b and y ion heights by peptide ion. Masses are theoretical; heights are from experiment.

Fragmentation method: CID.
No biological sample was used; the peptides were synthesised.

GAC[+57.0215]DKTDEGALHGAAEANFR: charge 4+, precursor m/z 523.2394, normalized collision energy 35
"175.119","5" = y1+
"218.619","3" = y3++
"254.137","7" = y4++
"289.096","25" = b3+
"317.137","4" = b6++
"322.187","16" = y2+
"354.177","7" = y6++
"362.521","2" = y10+++
"374.650","20" = b7++
"386.200","8" = y11+++
"404.123","10" = b4+
"405.207","7" = y12+++
"418.206","8" = y8++
"419.184","12" = b12+++
"436.230","45" = y3+
"439.171","11" = b8++
"448.221","7" = y13+++
"461.870","13" = b14+++
"467.682","8" = b9++
"486.736","68" = y9++
"507.267","51" = y4+
"528.563","1" = b16+++
"532.218","3" = b5+
"543.278","18" = y10++
"552.242","11" = b17+++
"559.743","1" = b11++
"562.945","19" = y16+++
"590.257","3" = b18+++
"601.287","259" = y17+++
"607.307","146" = y12++
"628.272","9" = b12++
"633.266","11" = b6+
"636.310","15" = y5+
"639.279","4" = b19+++
"654.630","999" = y18+++
"656.783","8" = b13++
"671.829","45" = y13++
"678.310","18" = y19+++
"692.302","36" = b14++
"707.347","17" = y6+
"727.820","60" = b15++
"729.342","38" = y14++
"748.293","11" = b7+
"778.384","4" = y7+
"779.866","7" = y15++
"792.341","64" = b16++
"827.860","10" = b17++
"835.406","10" = y8+
"843.913","1" = y16++
"877.336","5" = b8+
"934.357","1" = b9+
"958.416","1" = b19++
"972.465","1" = y9+
"1005.394","1" = b10+
"1118.478","1" = b11+

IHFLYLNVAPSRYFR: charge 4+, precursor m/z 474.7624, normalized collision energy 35
"175.119","16" = y1+
"214.455","19" = y4+++
"243.129","9" = y3++
"243.466","9" = y5+++
"251.150","19" = b2+
"256.155","6" = b4++
"275.817","48" = y6+++
"299.496","24" = y7+++
"321.180","11" = y4++
"322.187","6" = y2+
"332.519","54" = y8+++
"337.687","59" = b5++
"364.696","34" = y5++
"370.533","204" = y9+++
"394.229","380" = b6++
"398.219","38" = b3+
"408.228","162" = y10+++
"413.222","640" = y6++
"448.741","748" = y7++
"451.250","245" = b7++
"462.582","36" = y11+++
"498.275","529" = y8++
"500.277","16" = y12+++
"500.784","360" = b8++
"511.303","45" = b4+
"525.621","5" = b13+++
"536.303","191" = b9++
"549.300","13" = y13+++
"555.296","999" = y9++
"584.829","1" = b10++
"611.838","67" = y10++
"628.345","8" = b11++
"674.366","304" = b5+
"693.370","7" = y11++
"706.396","13" = b12++
"749.912","5" = y12++
"787.450","97" = b6+
"825.437","2" = y6+
"861.462","1" = b14++
"901.493","115" = b7+
"1000.561","6" = b8+
"1071.599","2" = b9+

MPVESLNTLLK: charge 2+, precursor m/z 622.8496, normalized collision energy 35
"229.101","34" = b2+
"260.197","29" = y2+
"328.169","165" = b3+
"351.231","1" = y6++
"373.281","16" = y3+
"457.212","91" = b4+
"459.269","1" = y8++
"474.329","34" = y4+
"508.803","40" = y9++
"544.244","24" = b5+
"557.329","999" = y10++
"588.372","90" = y5+
"657.328","16" = b6+
"701.456","93" = y6+
"771.371","28" = b7+
"788.488","388" = y7+
"872.418","19" = b8+
"917.530","511" = y8+
"985.502","32" = b9+
"1016.599","309" = y9+
"1098.586","30" = b10+
"1113.651","197" = y10+

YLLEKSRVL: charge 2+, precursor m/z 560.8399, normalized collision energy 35
"231.170","13" = y2+
"277.155","446" = b2+
"301.703","59" = y5++
"366.224","46" = y6++
"387.271","85" = y3+
"390.239","117" = b3+
"422.766","999" = y7++
"445.758","375" = b7++
"474.303","526" = y4+
"479.308","289" = y8++
"495.293","360" = b8++
"519.281","115" = b4+
"602.398","566" = y5+
"647.376","21" = b5+
"731.441","585" = y6+
"734.408","33" = b6+
"844.525","648" = y7+
"890.509","42" = b7+
"957.609","15" = y8+
"989.578","6" = b8+

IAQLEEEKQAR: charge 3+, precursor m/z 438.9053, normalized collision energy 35
"175.119","5" = y1+
"185.128","272" = b2+
"187.611","2" = y3++
"246.156","11" = y2+
"251.658","10" = y4++
"313.187","87" = b3+
"316.180","72" = y5++
"374.215","32" = y3+
"380.701","32" = y6++
"426.271","21" = b4+
"471.251","3" = b8++
"501.764","5" = y8++
"502.310","722" = y4+
"535.280","1" = b9++
"555.314","8" = b5+
"565.794","8" = y9++
"601.312","999" = y10++
"631.352","9" = y5+
"684.356","15" = b6+
"760.395","7" = y6+
"813.399","3" = b7+
"889.437","7" = y7+
"941.494","1" = b8+
"1002.521","1" = y8+
"1069.552","1" = b9+

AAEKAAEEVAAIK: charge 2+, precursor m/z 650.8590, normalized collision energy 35
"260.197","53" = y2+
"272.124","42" = b3+
"331.234","63" = y3+
"336.172","1" = b7++
"380.216","1" = y7++
"400.219","109" = b4+
"402.271","85" = y4+
"450.227","66" = b9++
"451.253","2" = y9++
"471.256","227" = b5+
"485.746","108" = b10++
"501.340","108" = y5+
"515.301","358" = y10++
"521.264","42" = b11++
"542.293","100" = b6+
"577.806","4" = b12++
"579.822","190" = y11++
"615.340","93" = y12++
"630.382","182" = y6+
"671.336","77" = b7+
"759.425","235" = y7+
"800.378","85" = b8+
"830.462","722" = y8+
"899.447","90" = b9+
"901.499","999" = y9+
"970.484","90" = b10+
"1029.594","107" = y10+
"1041.521","263" = b11+
"1154.605","145" = b12+
"1158.636","26" = y11+
"1229.674","1" = y12+

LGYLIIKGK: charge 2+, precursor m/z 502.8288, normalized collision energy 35
"147.113","9" = y1+
"171.113","45" = b2+
"204.134","112" = y2+
"223.160","21" = y4++
"279.702","7" = y5++
"332.229","167" = y3+
"334.176","514" = b3+
"336.244","10" = y6++
"401.265","11" = b7++
"417.776","590" = y7++
"445.313","614" = y4+
"446.287","616" = y8++
"447.260","382" = b4+
"558.397","999" = y5+
"560.344","254" = b5+
"671.481","699" = y6+
"673.428","122" = b6+
"801.523","44" = b7+
"834.545","219" = y7+
"858.545","76" = b8+
"891.566","233" = y8+

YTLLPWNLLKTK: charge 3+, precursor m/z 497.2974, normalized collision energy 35
"147.113","3" = y1+
"188.631","3" = y3++
"245.173","13" = y4++
"248.160","12" = y2+
"265.118","98" = b2+
"358.737","15" = y6++
"376.255","10" = y3+
"378.202","30" = b3+
"489.340","26" = y4+
"491.286","295" = b4+
"500.303","14" = y8++
"556.845","219" = y9++
"588.339","4" = b5+
"602.424","15" = y5+
"613.387","999" = y10++
"621.866","10" = b10++
"663.911","203" = y11++
"672.390","12" = b11++
"716.466","86" = y6+
"774.419","2" = b6+
"888.461","7" = b7+
"902.546","8" = y7+
"999.599","5" = y8+
"1001.545","6" = b8+
"1114.630","1" = b9+

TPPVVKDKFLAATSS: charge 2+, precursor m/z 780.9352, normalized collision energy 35
"294.130","60" = y3+
"296.160","88" = b3+
"365.167","51" = y4+
"369.213","3" = b7++
"395.229","150" = b4+
"433.261","12" = b8++
"436.204","78" = y5+
"470.243","2" = y9++
"494.297","274" = b5+
"506.795","34" = b9++
"534.290","7" = y10++
"549.288","66" = y6+
"563.337","50" = b10++
"583.824","221" = y11++
"598.856","170" = b11++
"622.392","92" = b6+
"633.359","34" = y12++
"634.374","999" = b12++
"681.885","971" = y13++
"684.898","697" = b13++
"696.356","96" = y7+
"728.414","833" = b14++
"730.411","660" = y14++
"737.419","279" = b7+
"824.451","182" = y8+
"865.514","179" = b8+
"939.478","268" = y9+
"1012.583","147" = b9+
"1067.573","335" = y10+
"1125.667","556" = b10+
"1166.642","251" = y11+
"1196.704","388" = b11+
"1265.710","135" = y12+
"1267.741","207" = b12+
"1362.763","511" = y13+
"1368.789","14" = b13+
"1459.816","2" = y14+

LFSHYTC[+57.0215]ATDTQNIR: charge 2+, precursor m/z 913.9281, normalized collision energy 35
"261.160","2" = b2+
"288.203","10" = y2+
"348.192","5" = b3+
"402.246","43" = y3+
"455.200","3" = b7++
"459.736","2" = y8++
"485.251","123" = b4+
"490.718","9" = b8++
"530.305","56" = y4+
"539.751","3" = y9++
"541.242","10" = b9++
"590.275","3" = y10++
"598.756","4" = b10++
"631.352","679" = y5+
"648.314","302" = b5+
"649.280","100" = b11++
"671.806","7" = y11++
"713.309","22" = b12++
"740.336","464" = y12++
"746.379","202" = y6+
"749.362","182" = b6+
"783.852","505" = y13++
"826.872","7" = b14++
"847.427","258" = y7+
"857.386","110" = y14++
"909.392","1" = b7+
"918.464","42" = y8+
"980.429","134" = b8+
"1078.495","374" = y9+
"1081.477","87" = b9+
"1179.542","999" = y10+
"1196.504","332" = b10+
"1297.552","32" = b11+
"1342.606","520" = y11+
"1425.610","35" = b12+
"1479.665","30" = y12+
"1539.653","16" = b13+
"1566.697","28" = y13+
"1652.737","70" = b14+

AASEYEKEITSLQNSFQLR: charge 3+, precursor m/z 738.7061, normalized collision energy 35
"230.114","6" = b3+
"282.169","16" = y4++
"288.203","162" = y2+
"359.156","27" = b4+
"390.182","39" = b7++
"416.262","201" = y3+
"446.735","101" = y7++
"454.703","23" = b8++
"503.277","39" = y8++
"511.245","71" = b9++
"522.219","51" = b5+
"546.793","222" = y9++
"563.330","439" = y4+
"597.317","196" = y10++
"605.285","158" = b11++
"650.362","430" = y5+
"651.262","325" = b6+
"661.827","385" = b12++
"718.381","195" = y12++
"725.857","999" = b13++
"764.405","701" = y6+
"779.357","67" = b7+
"782.878","546" = b14++
"826.394","570" = b15++
"846.949","64" = y14++
"892.464","736" = y7+
"899.928","142" = b16++
"908.400","119" = b8+
"928.481","168" = y15++
"963.958","266" = b17++
"993.002","102" = y16++
"1005.548","129" = y8+
"1020.500","910" = b18++
"1021.484","351" = b9+
"1036.518","165" = y17++
"1092.580","111" = y9+
"1122.531","174" = b10+
"1193.627","55" = y10+
"1209.563","125" = b11+
"1322.647","128" = b12+
"1435.754","6" = y12+
"1450.706","10" = b13+
"1564.749","3" = b14+

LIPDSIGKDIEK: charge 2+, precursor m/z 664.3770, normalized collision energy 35
"227.175","17" = b2+
"276.155","6" = y2+
"324.228","2" = b3+
"345.195","1" = y6++
"389.239","18" = y3+
"439.255","1" = b4+
"445.253","21" = y8++
"470.261","3" = b9++
"502.767","3" = y9++
"504.266","6" = y4+
"526.287","2" = b5+
"551.293","999" = y10++
"607.835","13" = y11++
"632.361","32" = y5+
"639.371","6" = b6+
"689.383","25" = y6+
"696.393","4" = b7+
"802.467","6" = y7+
"824.488","3" = b8+
"889.499","18" = y8+
"939.515","10" = b9+
"1004.526","9" = y9+
"1052.599","10" = b10+
"1101.579","138" = y10+
"1181.641","20" = b11+

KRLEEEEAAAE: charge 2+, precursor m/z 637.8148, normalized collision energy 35
"219.098","60" = y2+
"285.203","18" = b2+
"290.135","20" = y3+
"328.690","1" = b5++
"361.172","19" = y4+
"393.211","14" = b6++
"398.287","8" = b3+
"457.733","29" = b7++
"490.214","16" = y5+
"493.251","252" = b8++
"527.330","60" = b4+
"528.770","812" = b9++
"564.288","999" = b10++
"619.257","38" = y6+
"656.373","68" = b5+
"748.300","8" = y7+
"785.415","87" = b6+
"877.342","2" = y8+
"914.458","128" = b7+
"985.495","178" = b8+
"990.426","6" = y9+
"1056.532","197" = b9+
"1127.569","50" = b10+
"1146.527","18" = y10+

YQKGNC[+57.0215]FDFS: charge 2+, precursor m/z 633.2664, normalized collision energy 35
"253.118","281" = y2+
"292.129","437" = b2+
"296.148","4" = b5++
"368.145","38" = y3+
"376.163","21" = b6++
"420.224","104" = b3+
"477.246","112" = b4+
"487.705","54" = y8++
"507.211","538" = b8++
"515.214","155" = y4+
"580.745","999" = b9++
"591.289","123" = b5+
"675.244","175" = y5+
"751.319","139" = b6+
"789.287","20" = y6+
"846.309","104" = y7+
"898.388","170" = b7+
"974.404","276" = y8+
"1013.415","370" = b8+
"1102.462","11" = y9+
"1160.483","14" = b9+